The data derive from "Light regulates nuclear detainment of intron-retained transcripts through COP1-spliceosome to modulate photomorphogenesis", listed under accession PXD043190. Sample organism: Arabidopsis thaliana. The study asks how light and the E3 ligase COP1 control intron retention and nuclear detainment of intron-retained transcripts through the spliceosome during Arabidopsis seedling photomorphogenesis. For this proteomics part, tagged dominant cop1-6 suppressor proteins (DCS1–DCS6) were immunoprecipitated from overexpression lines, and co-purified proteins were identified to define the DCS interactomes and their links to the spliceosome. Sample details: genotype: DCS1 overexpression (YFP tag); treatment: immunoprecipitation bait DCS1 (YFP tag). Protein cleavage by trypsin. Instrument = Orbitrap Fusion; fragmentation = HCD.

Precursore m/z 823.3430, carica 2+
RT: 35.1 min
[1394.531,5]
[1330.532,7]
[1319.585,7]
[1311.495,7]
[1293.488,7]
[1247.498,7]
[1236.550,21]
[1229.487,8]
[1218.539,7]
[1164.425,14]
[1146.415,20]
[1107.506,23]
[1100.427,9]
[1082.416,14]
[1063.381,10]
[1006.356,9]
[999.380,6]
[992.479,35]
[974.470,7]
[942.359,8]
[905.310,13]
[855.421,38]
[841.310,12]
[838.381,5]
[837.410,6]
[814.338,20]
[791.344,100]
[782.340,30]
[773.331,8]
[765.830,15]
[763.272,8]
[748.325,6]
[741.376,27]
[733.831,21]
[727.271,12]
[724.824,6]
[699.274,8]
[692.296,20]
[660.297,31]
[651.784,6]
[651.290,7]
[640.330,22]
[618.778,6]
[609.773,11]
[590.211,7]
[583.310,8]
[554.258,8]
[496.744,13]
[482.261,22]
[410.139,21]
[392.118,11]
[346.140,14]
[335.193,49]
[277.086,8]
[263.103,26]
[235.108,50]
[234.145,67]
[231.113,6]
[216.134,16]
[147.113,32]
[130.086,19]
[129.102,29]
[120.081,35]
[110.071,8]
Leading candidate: DFM[+15.9949]EDHNTGTFTSK
Certainty: confident
Modified residues: oxidation on M3; Formula: C69H100N18O27S; Calculated mass: 1644.6726 Da; Precursor error: -0.7 ppm; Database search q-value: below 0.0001; Observed mass: 1644.671 Da; Stretches of unproven order: none
What each peak is:
- 147.11: y1+
- 234.15: y2+
- 335.19: y3+
- 482.26: y4+
- 583.31: y5+
- 640.33: y6+
- 741.38: y7+
- 855.42: y8+
- 992.48: y9+
- 496.74: y9++
- 1107.51: y10+
- 554.26: y10++
- 1236.55: y11+
- 618.78: y11++
- 692.30: y12++
- 765.83: y13++
- 263.10: b2+
- 410.14: b3+
- 905.31: b7+
- 1006.36: b8+
- 1063.38: b9+
- 1164.43: b10+
- 1311.50: b11+
- 129.10: y1-H2O+
- 130.09: y1-NH3+
- 216.13: y2-H2O+
- 837.41: y8-H2O+
- 974.47: y9-H2O+
- 1218.54: y11-H2O+
- 609.77: y11-H2O++
- 1319.59: y12-CH4SO+
- 660.30: y12-CH4SO++
- 733.83: y13-CH4SO++
- 346.14: b3-CH4SO+
- 590.21: b5-CH4SO+
- 727.27: b6-CH4SO+
- 841.31: b7-CH4SO+
- 942.36: b8-CH4SO+
- 999.38: b9-CH4SO+
- 1100.43: b10-CH4SO+
- 1146.42: b10-H2O+
- 1247.50: b11-CH4SO+
- 1293.49: b11-H2O+
- 1394.53: b12-H2O+
- 235.11: a2+
- 791.34: p-CH4SO++
- 814.34: p-H2O++
- 277.09: int. M[+15.9949]E
- 110.07: imm. H
- 120.08: imm. F